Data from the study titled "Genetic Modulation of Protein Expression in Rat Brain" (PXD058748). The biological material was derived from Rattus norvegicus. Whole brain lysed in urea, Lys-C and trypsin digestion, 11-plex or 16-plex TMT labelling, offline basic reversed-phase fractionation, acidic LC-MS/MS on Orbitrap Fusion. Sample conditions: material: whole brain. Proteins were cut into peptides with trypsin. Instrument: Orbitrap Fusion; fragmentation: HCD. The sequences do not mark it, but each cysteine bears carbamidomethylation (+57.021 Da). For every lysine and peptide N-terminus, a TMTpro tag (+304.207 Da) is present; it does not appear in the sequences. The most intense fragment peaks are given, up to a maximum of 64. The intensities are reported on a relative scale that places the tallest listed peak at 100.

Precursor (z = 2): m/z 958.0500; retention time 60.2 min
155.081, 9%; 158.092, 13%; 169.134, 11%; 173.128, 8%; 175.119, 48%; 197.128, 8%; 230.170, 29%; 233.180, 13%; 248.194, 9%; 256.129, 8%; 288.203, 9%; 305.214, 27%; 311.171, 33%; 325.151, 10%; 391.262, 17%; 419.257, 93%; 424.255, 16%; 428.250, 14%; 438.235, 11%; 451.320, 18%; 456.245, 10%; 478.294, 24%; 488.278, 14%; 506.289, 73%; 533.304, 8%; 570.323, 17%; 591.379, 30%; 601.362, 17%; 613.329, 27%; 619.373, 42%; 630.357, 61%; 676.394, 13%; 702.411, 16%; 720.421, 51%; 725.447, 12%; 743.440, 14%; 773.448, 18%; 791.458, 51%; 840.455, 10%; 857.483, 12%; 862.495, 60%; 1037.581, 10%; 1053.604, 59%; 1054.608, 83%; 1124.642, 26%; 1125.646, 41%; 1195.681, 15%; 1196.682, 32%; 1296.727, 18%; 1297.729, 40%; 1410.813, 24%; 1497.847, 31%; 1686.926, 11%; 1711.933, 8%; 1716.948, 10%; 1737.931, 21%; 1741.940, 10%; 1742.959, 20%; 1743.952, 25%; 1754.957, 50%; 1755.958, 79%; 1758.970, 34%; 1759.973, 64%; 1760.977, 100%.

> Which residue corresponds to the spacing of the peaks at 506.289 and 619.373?
Peak-to-peak difference 113.084; matches leucine or isoleucine (L/I), residue mass 113.084.

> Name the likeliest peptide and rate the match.
NSLTAAPVNLPGTSLR (99%)

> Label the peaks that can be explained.
m/z 155.081: PG internal
m/z 158.092: y1-NH3+
m/z 169.134: PV-CO internal
m/z 175.119: y1+
m/z 197.128: PV internal
m/z 256.129: PGT internal
m/z 288.203: y2+
m/z 305.214: cleaved tag
m/z 311.171: PVN internal
m/z 391.262: a1+
m/z 419.257: b1+
m/z 424.255: PVNL internal
m/z 456.245: PGTSL internal
m/z 478.294: a2+
m/z 488.278: b2-H2O+
m/z 506.289: b2+
m/z 533.304: y5+
m/z 591.379: a3+
m/z 601.362: b3-H2O+
m/z 613.329: y6-NH3+
m/z 619.373: b3+
m/z 630.357: y6+
m/z 702.411: b4-H2O+
m/z 720.421: b4+
m/z 743.440: y7+
m/z 773.448: b5-H2O+
m/z 791.458: b5+
m/z 840.455: y8-NH3+
m/z 857.483: y8+
m/z 862.495: b6+
m/z 1053.604: y10+
m/z 1124.642: y11+
m/z 1195.681: y12+
m/z 1296.727: y13+